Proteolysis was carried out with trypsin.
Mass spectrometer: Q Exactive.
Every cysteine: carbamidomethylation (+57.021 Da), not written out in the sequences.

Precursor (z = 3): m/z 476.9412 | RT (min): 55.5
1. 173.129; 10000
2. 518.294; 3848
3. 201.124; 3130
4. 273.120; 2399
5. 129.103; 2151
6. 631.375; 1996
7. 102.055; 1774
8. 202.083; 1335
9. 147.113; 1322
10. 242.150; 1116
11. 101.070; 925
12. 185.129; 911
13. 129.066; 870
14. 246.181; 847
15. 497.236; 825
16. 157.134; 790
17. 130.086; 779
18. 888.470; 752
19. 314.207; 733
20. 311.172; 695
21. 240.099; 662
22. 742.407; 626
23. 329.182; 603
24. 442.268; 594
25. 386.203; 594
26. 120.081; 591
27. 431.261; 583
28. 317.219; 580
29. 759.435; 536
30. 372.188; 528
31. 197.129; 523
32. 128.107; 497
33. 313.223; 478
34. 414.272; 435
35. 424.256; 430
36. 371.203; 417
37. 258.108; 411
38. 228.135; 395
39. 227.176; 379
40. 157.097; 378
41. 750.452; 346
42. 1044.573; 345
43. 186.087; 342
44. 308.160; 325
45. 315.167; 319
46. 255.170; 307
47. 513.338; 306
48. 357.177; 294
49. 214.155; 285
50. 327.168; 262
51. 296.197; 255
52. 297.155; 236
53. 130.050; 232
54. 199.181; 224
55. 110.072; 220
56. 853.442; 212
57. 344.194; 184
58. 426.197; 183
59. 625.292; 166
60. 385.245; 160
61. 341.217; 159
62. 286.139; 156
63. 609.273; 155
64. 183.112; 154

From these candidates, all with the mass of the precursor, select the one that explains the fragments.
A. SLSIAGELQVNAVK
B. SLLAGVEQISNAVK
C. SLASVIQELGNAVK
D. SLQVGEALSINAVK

B fits best. Ion matches (b and y): 5 for A, 13 for B, 5 for C and 7 for D.

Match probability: 99%
Ion assignments:
y1: 147.113
y2: 246.181
y3: 317.219
y4: 431.261
y5: 518.294
y6: 631.375
y7: 759.435
y8: 888.470
y10: 1044.573
b2: 201.124
b3: 314.207
b4: 385.245
b5: 442.268
y1-H2O: 129.103
y1-NH3: 130.086
y7-NH3: 742.407
b2-H2O: 183.112
b3-H2O: 296.197
b5-H2O: 424.256
a2: 173.129
a5: 414.272
AG internal: 129.066
GV internal: 157.097
LA-CO internal: 157.134
LA internal: 185.129
NA internal: 186.087
LL-CO internal: 199.181
SN internal: 202.083
QI-CO internal: 214.155
LL internal: 227.176
AGV internal: 228.135
EQ-H2O internal: 240.099
QI internal: 242.150
EQ internal: 258.108
SNA internal: 273.120
GVE internal: 286.139
ISN-H2O internal: 297.155
QIS-H2O internal: 311.172
ISN internal: 315.167
QIS internal: 329.182
LAGV internal: 341.217
VEQ internal: 357.177
SNAV internal: 372.188
ISNA internal: 386.203
Q immonium: 101.070
E immonium: 102.055